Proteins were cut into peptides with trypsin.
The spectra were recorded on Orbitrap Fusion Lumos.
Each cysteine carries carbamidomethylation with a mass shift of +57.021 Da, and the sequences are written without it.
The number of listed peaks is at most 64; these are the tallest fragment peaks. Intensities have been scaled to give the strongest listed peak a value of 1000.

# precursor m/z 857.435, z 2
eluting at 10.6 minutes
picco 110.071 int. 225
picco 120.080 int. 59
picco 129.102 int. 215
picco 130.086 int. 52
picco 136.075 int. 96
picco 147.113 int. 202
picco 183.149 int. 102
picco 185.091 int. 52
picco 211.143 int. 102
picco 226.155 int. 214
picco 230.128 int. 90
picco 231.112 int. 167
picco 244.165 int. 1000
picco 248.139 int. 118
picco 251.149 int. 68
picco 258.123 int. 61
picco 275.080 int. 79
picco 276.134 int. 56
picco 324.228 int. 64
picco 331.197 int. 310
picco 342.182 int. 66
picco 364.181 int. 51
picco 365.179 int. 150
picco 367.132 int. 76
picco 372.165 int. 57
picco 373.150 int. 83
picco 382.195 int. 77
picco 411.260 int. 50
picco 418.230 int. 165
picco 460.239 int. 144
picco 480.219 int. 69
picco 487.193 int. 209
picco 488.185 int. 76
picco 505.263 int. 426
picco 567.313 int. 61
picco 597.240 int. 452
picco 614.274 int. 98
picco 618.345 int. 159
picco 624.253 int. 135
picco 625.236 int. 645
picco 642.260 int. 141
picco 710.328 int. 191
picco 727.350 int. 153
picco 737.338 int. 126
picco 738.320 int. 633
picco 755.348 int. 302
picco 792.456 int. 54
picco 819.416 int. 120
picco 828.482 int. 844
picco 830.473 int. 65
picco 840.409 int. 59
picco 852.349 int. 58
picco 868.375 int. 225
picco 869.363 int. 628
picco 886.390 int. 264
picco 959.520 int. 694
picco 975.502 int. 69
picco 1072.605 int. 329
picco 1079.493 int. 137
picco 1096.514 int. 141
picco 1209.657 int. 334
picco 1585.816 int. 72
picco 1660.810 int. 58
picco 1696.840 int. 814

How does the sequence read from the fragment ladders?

From precursor m/z 857.435 and charge 2+, the neutral mass comes to 1712.855 Da.

The y ions, taken from the C-terminus, build up from water plus a proton (19.018):
y1 147.113: +128.095 = K
y2 244.165: +97.052 = P
y3 331.197: +87.032 = S
y4 418.230: +87.033 = S
y5 505.263: +87.033 = S
y6 618.345: +113.082 = L/I
y8 828.482: +210.137 = a gap (could be L/I + P, in either order)
y9 959.520: +131.038 = M
y10 1072.605: +113.085 = L/I
y11 1209.657: +137.052 = H
Last y -> MH+ (whole peptide): 504.21 = a gap, not read here

b ions: N-terminus first, starting mass one proton (1.007):
b2 276.134: +275.127 = a gap (could be F + Q, or K + M(+15.99), in either order)
b ion 642.260: +366.126 = a gap, not read here
b ion 755.348: +113.088 = L/I
b ion 886.390: +131.042 = M
b ion 1096.514: +210.124 = a gap (could be L/I + P, in either order)

Joining the ladders at b 276.134 and y 1209.657: 229.08 = a gap (could be D + N, in either order)

What the steps support is [275.127 Da][229.08 Da]HLM[210.124 Da]LSSSPK; they leave the rest open. Leu and Ile weigh the same, so both are written L.

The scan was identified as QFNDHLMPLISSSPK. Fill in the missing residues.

QF accounts for the 275.127 gap (calc. 275.127).
ND accounts for the 229.08 gap (calc. 229.070).
PL accounts for the 210.124 gap (calc. 210.137).
The whole peptide comes to 1712.856 Da, against 1712.855 measured.

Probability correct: 0.99
Matched peaks:
| m/z | ion |
|---|---|
| 244.165 | y2 |
| 828.482 | y8 |
| 959.520 | y9 |
| 625.236 | b5-NH3 |
| 738.320 | b6-NH3 |
| 869.363 | b7-NH3 |
| 505.263 | y5 |
| 1209.657 | y11 |
| 1072.605 | y10 |
| 331.197 | y3 |
| 755.348 | b6 |
| 886.390 | b7 |
| 110.071 | imm. H |
| 868.375 | b7-H2O |
| 129.102 | y1-H2O |
| 226.155 | y2-H2O |
| 487.193 | b4-H2O |
| 147.113 | y1 |
| 418.230 | y4 |
| 618.345 | y6 |
| 727.350 | b13-NH3 2+ |
| 642.260 | b5 |
| 1096.514 | b9 |
| 1079.493 | b9-NH3 |
| 624.253 | b5-H2O |
| 737.338 | b6-H2O |
| 248.139 | a2 |
| 183.149 | int. PL-CO |
| 211.143 | int. PL |
| 373.150 | b3-NH3 |
| 1585.816 | y14 |
| 480.219 | int. NDHL |
| 251.149 | int. HL |
| 342.182 | int. LMP |
| 324.228 | int. PLI |
| 258.123 | b2-H2O |
| 120.080 | imm. F |
| 372.165 | b3-H2O |
| 276.134 | b2 |
| 130.086 | y1-NH3 |
| 185.091 | int. SP |
| 411.260 | int. PLIS |